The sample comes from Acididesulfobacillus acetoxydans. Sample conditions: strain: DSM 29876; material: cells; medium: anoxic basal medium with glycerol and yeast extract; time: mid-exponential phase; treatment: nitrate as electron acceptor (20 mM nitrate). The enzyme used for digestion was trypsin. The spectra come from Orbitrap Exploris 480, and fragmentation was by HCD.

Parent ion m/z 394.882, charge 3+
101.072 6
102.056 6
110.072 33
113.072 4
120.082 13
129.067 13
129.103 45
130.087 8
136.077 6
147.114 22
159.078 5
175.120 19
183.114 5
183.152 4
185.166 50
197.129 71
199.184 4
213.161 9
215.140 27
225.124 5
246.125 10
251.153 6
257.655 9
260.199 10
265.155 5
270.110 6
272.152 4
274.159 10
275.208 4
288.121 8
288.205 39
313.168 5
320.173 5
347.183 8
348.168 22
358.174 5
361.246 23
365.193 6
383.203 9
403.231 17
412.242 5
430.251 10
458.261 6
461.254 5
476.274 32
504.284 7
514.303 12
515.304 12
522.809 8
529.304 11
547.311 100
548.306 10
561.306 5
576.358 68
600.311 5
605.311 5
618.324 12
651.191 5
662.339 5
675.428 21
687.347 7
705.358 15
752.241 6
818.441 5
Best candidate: QVHLSGGTDLR (99%)
Chemical formula: C49H83N17O17
Intensity explained: 25%
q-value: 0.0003
Protein: biotin synthase (DEACI_0592, A0A8S0XAJ5)
Species: Acididesulfobacillus acetoxydans
Precursor neutral mass: 1181.624 Da
Residues the ladder does not order: Q1-H3
Explained peaks: 101.072 [a1], 110.072 [immonium H], 175.120 [y1], 272.152 [y5-H2O++], 274.159 [b5-H2O++], 288.205 [y2], 347.183 [b3-H2O], 348.168 [b3-NH3], 365.193 [b3], 403.231 [y3], 461.254 [b4-NH3], 504.284 [y4], 561.306 [y5], 600.311 [y6-H2O], 605.311 [b6-NH3], 618.324 [y6], 662.339 [b7-NH3], 687.347 [y7-H2O], 705.358 [y7], 818.441 [y8]